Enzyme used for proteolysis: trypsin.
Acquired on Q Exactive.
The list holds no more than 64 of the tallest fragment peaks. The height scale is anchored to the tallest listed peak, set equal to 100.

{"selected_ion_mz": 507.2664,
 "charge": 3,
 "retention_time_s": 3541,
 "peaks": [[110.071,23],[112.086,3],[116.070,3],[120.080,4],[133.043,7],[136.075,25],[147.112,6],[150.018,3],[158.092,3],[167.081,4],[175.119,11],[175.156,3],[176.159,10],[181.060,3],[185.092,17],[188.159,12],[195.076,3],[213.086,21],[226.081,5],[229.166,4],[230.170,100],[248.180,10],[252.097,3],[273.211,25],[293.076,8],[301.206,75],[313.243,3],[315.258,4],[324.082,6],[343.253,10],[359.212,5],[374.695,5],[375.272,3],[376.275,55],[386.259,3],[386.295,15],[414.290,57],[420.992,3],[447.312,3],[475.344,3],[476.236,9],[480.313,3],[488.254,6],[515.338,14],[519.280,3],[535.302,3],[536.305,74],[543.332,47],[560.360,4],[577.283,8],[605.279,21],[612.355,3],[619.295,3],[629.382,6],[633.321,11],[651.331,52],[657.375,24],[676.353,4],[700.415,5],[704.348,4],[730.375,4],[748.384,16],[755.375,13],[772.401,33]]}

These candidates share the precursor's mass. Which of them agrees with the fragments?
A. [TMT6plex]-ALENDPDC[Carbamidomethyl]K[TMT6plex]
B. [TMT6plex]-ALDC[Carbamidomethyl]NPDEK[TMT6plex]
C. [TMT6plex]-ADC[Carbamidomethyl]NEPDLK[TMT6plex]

A. b and y ions matched to peaks: 10 for A, 3 for B and 2 for C.

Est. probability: 99%
Marked peaks:
- y1, 376.275
- y2, 536.305
- y3, 651.331
- y4, 748.384
- y4(2+), 374.695
- b1, 301.206
- b2, 414.290
- b3, 543.332
- b4, 657.375
- b5, 772.401
- y2-NH3, 519.280
- y3-H2O, 633.321
- y4-H2O, 730.375
- b5-NH3, 755.375
- a1, 273.211
- a2, 386.295
- a3, 515.338
- a4, 629.382
- internal DP-CO, 185.092
- internal DP, 213.086
- immonium C(cam), 133.043
- cleaved tag, 230.170